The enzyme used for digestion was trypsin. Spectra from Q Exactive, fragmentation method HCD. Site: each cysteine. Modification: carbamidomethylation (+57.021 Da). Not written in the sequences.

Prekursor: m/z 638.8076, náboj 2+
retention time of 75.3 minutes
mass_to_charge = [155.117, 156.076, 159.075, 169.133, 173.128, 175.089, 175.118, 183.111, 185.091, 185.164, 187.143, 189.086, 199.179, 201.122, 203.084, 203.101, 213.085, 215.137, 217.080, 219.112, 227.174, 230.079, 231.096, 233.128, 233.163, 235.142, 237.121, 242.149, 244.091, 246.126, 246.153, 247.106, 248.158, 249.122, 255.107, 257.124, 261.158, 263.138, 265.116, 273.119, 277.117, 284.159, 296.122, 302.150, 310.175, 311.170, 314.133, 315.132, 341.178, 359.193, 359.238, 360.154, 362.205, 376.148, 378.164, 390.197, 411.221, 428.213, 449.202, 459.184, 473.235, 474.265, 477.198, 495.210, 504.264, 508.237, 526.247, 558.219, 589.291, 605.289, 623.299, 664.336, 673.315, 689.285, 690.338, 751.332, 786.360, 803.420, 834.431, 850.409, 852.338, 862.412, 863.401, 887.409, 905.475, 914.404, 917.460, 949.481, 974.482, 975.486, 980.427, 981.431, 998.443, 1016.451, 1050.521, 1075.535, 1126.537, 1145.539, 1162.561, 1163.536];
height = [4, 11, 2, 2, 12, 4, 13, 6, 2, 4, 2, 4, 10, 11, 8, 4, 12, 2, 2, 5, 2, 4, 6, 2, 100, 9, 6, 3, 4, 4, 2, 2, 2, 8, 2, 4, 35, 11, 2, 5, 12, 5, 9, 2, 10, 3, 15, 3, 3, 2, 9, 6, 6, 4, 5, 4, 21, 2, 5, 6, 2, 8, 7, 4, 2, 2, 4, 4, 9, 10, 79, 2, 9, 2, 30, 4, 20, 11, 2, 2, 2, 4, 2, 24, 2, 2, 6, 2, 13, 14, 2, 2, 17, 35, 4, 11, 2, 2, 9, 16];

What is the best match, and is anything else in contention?
  LFETYPDTYK (confidence 99%)

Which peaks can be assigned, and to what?
* 185.091 = PD-CO internal
* 189.086 = DT-CO internal
* 203.101 = ET-CO internal
* 213.085 = PD internal
* 217.080 = DT internal
* 231.096 = ET internal
* 233.163 = a2
* 237.121 = TY-CO internal
* 247.106 = TY-H2O internal
* 249.122 = FE-CO internal
* 261.158 = b2
* 265.116 = TY internal
* 277.117 = FE internal
* 296.122 = PDT-H2O internal
* 310.175 = y2
* 314.133 = PDT internal
* 360.154 = FET-H2O internal
* 362.205 = a3
* 376.148 = YPD internal
* 378.164 = FET internal
* 390.197 = b3
* 411.221 = y3
* 473.235 = b4-H2O
* 477.198 = TYPD internal
* 508.237 = y4-H2O
* 526.247 = y4
* 605.289 = y5-H2O
* 623.299 = y5
* 786.360 = y6
* 887.409 = y7
* 998.443 = y8-H2O
* 1016.451 = y8

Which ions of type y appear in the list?
y2, y3, y4, y5, y6, y7 and y8.

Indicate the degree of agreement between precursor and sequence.
That is an error of -1.3 ppm, since the calculated m/z is 638.8084.

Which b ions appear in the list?
b2 and b3.